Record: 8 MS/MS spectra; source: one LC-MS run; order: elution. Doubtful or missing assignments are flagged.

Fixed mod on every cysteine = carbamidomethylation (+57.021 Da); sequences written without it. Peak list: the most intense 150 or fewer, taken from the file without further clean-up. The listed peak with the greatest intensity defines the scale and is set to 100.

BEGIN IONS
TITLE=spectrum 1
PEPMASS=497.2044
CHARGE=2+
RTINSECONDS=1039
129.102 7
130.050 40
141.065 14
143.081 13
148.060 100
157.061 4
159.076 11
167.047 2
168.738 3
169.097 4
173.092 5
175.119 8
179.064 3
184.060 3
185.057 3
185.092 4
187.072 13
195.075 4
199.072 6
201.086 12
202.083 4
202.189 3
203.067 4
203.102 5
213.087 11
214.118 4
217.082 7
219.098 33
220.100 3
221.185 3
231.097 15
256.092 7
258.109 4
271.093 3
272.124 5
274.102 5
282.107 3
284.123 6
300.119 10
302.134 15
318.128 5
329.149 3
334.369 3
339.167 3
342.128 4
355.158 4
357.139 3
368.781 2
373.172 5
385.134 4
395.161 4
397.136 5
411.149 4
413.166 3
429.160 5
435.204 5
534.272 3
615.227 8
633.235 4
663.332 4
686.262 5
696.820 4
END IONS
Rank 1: ADSETEAAAE [more likely than not, 80%]; none of these [less likely, 20%]
Fragment matches: 130.050 (y1-H2O) | 143.081 (int AA) | 148.060 (y1) | 159.076 (a2) | 185.057 (int DS-H2O) | 187.072 (b2) | 199.072 (int SE-H2O) | 201.086 (y2-H2O) | 203.067 (int DS) | 203.102 (int ET-CO) | 213.087 (int ET-H2O) | 214.118 (int AAA) | 217.082 (int SE) | 219.098 (y2) | 220.100 (y2 M+1) | 231.097 (int ET) | 256.092 (b3-H2O) | 272.124 (y3-H2O) | 274.102 (b3) | 284.123 (int TEA-H2O) | 300.119 (int SET-H2O) | 302.134 (int TEA) | 318.128 (int SET) | 373.172 (int TEAA) | 385.134 (b4-H2O) | 615.227 (b6-H2O) | 633.235 (b6) | 686.262 (b7-H2O)

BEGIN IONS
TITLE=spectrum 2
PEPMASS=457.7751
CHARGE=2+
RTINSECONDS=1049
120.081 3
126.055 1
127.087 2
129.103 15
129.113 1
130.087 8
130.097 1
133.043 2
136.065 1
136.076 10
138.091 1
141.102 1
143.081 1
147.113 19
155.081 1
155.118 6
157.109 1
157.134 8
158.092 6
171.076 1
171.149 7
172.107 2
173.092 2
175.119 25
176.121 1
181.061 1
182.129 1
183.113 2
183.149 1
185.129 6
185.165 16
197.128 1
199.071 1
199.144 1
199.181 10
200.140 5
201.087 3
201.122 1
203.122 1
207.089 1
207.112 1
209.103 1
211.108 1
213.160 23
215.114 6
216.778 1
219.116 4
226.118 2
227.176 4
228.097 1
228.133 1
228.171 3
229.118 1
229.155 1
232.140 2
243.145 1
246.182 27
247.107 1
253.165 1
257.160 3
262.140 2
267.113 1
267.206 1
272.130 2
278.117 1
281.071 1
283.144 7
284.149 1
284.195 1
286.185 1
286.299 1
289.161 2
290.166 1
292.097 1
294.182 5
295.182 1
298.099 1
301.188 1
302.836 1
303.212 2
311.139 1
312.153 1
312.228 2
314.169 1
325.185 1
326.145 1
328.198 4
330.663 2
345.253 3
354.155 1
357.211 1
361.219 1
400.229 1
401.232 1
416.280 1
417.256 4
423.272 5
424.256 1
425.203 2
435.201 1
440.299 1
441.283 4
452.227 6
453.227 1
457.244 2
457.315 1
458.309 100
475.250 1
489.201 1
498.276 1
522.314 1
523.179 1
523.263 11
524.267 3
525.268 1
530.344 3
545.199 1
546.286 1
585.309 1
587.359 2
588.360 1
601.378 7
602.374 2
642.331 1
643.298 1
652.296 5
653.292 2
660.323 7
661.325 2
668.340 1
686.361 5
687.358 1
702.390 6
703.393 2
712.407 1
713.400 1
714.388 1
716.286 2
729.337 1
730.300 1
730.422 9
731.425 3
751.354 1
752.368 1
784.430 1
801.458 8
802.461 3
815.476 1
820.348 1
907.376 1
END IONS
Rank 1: VIDAVNKR [more likely than not, 80%]; none of these [less likely, 20%]
Fragment matches: 129.113 (imm(R)) | 157.109 (y1-H2O) | 158.092 (y1-NH3) | 175.119 (y1) | 176.121 (y1 M+1) | 185.165 (a2) | 213.160 (b2) | 286.185 (y2-NH3) | 294.182 (y5++) | 303.212 (y2) | 400.229 (y3-NH3) | 417.256 (y3) | 587.359 (y5) | 588.360 (y5 M+1) | 702.390 (y6) | 703.393 (y6 M+1) | 815.476 (y7)
Likely also present: M[+15.9949]VESSCHAYNR (3+, m/z 457.19): 289.161 (y2) | 452.227 (y3) | 523.263 (y4) | 660.323 (y5) | 820.348 (y6)

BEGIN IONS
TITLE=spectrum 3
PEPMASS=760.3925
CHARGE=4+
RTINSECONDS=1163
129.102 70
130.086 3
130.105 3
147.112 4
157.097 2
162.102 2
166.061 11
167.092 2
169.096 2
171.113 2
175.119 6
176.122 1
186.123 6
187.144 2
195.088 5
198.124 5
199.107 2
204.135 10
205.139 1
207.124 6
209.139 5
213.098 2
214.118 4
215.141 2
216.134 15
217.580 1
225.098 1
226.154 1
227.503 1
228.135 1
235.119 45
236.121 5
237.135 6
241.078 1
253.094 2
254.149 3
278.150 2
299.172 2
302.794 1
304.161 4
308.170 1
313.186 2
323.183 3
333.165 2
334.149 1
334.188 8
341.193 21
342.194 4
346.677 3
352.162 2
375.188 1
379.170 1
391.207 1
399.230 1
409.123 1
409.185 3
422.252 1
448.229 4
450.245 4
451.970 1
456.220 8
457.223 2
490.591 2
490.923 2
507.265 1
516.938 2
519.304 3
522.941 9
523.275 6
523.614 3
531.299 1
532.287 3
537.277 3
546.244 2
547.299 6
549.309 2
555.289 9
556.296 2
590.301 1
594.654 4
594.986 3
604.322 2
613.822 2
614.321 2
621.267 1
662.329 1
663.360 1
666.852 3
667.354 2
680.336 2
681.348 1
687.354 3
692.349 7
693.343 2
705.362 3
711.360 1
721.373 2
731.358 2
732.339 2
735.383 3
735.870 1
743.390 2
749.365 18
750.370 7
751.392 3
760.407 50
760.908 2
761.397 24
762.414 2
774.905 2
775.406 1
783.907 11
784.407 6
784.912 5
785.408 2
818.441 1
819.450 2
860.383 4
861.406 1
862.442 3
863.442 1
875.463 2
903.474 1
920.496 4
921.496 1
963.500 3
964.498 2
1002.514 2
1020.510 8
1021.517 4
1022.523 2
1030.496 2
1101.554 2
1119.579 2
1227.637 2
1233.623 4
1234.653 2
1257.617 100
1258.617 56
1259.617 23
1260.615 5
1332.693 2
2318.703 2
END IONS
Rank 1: unknown

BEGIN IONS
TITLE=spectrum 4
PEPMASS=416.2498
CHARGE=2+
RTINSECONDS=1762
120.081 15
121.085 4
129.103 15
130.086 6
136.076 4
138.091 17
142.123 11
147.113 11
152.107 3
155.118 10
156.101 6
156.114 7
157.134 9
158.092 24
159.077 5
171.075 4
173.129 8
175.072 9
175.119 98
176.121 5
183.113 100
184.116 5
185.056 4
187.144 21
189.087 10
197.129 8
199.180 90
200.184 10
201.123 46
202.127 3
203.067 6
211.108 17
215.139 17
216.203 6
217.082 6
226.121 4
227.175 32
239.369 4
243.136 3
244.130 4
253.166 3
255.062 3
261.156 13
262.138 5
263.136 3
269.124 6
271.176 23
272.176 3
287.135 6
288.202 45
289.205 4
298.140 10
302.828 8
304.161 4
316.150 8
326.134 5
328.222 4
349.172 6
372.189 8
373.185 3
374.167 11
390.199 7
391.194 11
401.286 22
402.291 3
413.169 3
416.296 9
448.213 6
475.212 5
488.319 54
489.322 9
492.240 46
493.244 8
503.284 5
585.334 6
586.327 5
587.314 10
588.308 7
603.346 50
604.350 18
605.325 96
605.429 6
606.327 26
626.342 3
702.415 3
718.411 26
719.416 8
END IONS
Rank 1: LLLTSER [highly likely, 95%]
Chemical formula: C36H66N10O12; Intensity explained: 40%
Fragment matches: 158.092 (y1-NH3) | 175.119 (y1) | 176.121 (y1 M+1) | 199.180 (a2) | 200.184 (a2 M+1) | 227.175 (b2) | 287.135 (y2-NH3) | 304.161 (y2) | 328.222 (int LLT) | 373.185 (y3-H2O) | 374.167 (y3-NH3) | 391.194 (y3) | 475.212 (y4-NH3) | 492.240 (y4) | 493.244 (y4 M+1) | 587.314 (y5-H2O) | 605.325 (y5) | 606.327 (y5 M+1) | 718.411 (y6) | 719.416 (y6 M+1)

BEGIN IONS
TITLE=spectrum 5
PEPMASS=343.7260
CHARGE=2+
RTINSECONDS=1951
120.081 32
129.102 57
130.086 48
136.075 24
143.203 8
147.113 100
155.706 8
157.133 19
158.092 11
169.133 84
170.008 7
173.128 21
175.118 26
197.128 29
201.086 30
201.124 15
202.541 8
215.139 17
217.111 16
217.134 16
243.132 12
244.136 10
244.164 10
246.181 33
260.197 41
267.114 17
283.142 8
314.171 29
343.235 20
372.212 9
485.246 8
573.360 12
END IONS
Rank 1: unidentified

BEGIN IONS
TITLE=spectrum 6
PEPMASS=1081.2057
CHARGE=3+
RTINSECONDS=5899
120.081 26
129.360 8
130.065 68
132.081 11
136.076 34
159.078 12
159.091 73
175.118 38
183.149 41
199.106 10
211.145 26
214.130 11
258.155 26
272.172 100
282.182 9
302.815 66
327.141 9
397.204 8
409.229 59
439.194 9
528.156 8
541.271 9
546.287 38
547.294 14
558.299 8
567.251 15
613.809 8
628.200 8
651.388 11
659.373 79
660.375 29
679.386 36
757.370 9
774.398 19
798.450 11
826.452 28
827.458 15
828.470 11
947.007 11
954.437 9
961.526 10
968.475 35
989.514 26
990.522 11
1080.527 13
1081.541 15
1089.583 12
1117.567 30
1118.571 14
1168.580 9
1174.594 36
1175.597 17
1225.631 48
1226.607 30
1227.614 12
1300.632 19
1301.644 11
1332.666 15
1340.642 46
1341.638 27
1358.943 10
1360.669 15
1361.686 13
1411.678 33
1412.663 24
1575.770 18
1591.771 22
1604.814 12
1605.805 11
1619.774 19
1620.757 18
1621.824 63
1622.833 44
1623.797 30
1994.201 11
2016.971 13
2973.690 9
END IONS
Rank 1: no reliable match

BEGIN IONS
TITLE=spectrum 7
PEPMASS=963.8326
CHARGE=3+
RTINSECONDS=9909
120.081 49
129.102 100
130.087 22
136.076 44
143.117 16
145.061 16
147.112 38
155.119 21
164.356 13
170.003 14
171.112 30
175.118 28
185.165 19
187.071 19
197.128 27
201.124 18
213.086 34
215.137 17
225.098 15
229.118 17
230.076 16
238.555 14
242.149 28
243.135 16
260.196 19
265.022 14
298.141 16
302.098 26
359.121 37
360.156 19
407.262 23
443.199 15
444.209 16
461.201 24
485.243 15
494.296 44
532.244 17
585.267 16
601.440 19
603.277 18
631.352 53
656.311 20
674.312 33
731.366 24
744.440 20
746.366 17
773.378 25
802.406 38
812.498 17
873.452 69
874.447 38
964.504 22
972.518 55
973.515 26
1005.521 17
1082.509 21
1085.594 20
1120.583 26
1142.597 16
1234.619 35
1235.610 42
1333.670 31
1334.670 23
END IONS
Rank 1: unassigned

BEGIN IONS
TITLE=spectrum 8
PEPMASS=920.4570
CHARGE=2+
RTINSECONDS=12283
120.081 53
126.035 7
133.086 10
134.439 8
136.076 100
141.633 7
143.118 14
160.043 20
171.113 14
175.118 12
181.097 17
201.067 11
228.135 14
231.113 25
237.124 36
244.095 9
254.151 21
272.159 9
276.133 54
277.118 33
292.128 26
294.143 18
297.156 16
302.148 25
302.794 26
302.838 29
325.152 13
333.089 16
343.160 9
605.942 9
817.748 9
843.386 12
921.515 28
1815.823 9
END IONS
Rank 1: no reliable match

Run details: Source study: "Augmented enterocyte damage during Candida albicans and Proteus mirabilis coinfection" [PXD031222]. The study covers Candida albicans and Proteus mirabilis HI4320. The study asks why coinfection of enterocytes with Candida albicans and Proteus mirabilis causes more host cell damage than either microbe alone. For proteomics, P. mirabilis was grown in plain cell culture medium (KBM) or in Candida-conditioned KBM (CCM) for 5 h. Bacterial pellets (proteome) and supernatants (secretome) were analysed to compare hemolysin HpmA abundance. The sample: strain: HI4320; medium: KBM cell culture medium; treatment: none (unconditioned medium); time: 5 h. The peptides come from proteins digested with trypsin. Note that the instrument was Q Exactive HF.